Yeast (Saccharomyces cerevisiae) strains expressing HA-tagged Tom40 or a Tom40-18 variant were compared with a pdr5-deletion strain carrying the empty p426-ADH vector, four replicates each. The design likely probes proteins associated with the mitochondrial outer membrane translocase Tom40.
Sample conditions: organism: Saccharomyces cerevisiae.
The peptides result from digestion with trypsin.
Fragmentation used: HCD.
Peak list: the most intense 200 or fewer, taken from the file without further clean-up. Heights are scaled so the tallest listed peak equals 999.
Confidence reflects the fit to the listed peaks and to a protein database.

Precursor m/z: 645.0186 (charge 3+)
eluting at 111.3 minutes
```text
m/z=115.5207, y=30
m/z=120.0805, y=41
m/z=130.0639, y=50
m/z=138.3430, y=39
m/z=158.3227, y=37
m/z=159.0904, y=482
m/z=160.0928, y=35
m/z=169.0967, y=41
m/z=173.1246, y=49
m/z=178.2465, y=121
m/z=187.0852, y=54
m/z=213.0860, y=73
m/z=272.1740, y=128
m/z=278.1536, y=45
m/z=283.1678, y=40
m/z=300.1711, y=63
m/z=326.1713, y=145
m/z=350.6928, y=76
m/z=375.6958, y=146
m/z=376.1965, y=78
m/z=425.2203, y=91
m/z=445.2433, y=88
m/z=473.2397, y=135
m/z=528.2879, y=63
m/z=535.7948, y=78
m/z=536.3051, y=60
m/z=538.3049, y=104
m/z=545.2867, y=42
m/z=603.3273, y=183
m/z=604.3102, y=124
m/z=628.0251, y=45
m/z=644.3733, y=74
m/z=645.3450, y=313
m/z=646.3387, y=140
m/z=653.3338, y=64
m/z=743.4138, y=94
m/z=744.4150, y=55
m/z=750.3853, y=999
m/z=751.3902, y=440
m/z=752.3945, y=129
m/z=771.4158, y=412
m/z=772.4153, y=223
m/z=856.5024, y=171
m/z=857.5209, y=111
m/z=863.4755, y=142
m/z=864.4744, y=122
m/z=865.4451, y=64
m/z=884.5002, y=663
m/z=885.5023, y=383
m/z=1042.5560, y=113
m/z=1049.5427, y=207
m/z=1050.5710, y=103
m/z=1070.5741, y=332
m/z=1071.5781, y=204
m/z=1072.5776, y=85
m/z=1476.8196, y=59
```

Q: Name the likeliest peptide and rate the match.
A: ARDLFPALWIPDLFMK [0.99]

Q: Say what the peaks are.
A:
y2 278.1536
y3 425.2203
y4 538.3049
y5 653.3338
y6 750.3853
y6(2+) 375.6958
y7 863.4755
y8 1049.5427
b5 603.3273
b6(2+) 350.6928
b7 771.4158
b8 884.5002
b9 1070.5741
b9(2+) 535.7948
a8 856.5024
internal PA 169.0967
internal PD 213.0860
internal LW-28 272.1740
internal LW 300.1711
internal IPD 326.1713
internal DLFP 473.2397
imm F 120.0805
imm W 159.0904
imm W M+1 160.0928
y6(2+) M+1 376.1965
y6 M+1 751.3902
y6 M+2 752.3945
b7 M+1 772.4153
y7 M+1 864.4744
b8 M+1 885.5023
b9 M+1 1071.5781
b9 M+2 1072.5776